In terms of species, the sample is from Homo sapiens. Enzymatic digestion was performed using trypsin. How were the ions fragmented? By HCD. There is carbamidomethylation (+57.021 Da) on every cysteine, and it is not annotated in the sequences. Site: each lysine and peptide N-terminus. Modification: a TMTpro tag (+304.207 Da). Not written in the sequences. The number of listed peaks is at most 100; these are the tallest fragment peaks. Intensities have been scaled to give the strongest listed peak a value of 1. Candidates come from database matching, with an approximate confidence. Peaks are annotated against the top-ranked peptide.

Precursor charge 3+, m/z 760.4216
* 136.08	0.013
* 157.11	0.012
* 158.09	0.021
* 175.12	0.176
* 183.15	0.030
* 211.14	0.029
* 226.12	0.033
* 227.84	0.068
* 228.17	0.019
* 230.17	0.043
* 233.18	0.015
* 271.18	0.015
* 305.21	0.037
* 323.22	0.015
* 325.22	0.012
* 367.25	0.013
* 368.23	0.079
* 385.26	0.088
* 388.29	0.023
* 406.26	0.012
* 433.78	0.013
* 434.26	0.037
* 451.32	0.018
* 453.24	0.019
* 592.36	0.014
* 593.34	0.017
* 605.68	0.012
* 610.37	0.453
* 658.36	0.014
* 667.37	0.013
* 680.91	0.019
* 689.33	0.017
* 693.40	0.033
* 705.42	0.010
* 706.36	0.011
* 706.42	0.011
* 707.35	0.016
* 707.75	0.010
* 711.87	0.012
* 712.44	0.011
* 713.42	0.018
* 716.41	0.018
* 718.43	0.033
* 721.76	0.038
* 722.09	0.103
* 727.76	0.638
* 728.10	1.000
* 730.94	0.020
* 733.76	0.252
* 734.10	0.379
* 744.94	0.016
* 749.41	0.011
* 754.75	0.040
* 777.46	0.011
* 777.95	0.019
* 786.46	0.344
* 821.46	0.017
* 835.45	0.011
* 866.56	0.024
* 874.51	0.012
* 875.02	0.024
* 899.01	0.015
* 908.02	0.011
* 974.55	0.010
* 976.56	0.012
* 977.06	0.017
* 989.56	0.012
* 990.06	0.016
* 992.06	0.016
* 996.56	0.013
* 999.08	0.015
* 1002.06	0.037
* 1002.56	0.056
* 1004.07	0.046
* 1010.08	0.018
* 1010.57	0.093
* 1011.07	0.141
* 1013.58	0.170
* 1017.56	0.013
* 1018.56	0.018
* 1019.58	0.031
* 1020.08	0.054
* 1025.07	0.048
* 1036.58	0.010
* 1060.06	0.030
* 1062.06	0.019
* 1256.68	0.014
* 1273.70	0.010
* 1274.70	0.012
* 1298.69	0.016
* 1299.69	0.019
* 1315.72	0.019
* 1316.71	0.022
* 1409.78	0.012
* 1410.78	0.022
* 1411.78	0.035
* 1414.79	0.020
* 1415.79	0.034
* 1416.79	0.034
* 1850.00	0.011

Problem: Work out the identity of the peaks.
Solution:
m/z 175.12: y1 +R
m/z 385.26: y3 +PL
m/z 610.37: y5 +PQ
m/z 707.35: y12++
m/z 434.26: b1 +E
m/z 866.56: b2 +K
m/z 433.78: b2++
m/z 680.91: b7++
m/z 744.94: b8++ +Q
m/z 835.45: b9++ +T(ph)
m/z 157.11: y1-H2O
m/z 158.09: y1-NH3
m/z 271.18: y2-NH3
m/z 367.25: y3-H2O
m/z 368.23: y3-NH3
m/z 593.34: y5-NH3
m/z 693.40: y6-H3PO4
m/z 821.46: y7-H3PO4
m/z 1315.72: y12-H3PO4
m/z 658.36: y12-H3PO4++
m/z 874.51: y13-H3PO4++
m/z 786.46: b9-H3PO4++
m/z 899.01: b11-H3PO4++
m/z 406.26: a1
m/z 727.76: prec-H3PO4+++
m/z 754.75: prec-NH3+++
m/z 305.21: tag ion
m/z 728.10: prec-H3PO4+++ isotope
m/z 875.02: y13-H3PO4++ isotope

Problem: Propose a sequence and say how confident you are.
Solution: EKPPSGRQT(ph)PQPLR (confidence 99%)

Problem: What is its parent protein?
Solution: Rho GTPase-activating protein 21 (ARHGAP21, Q5T5U3), residues 739 to 752.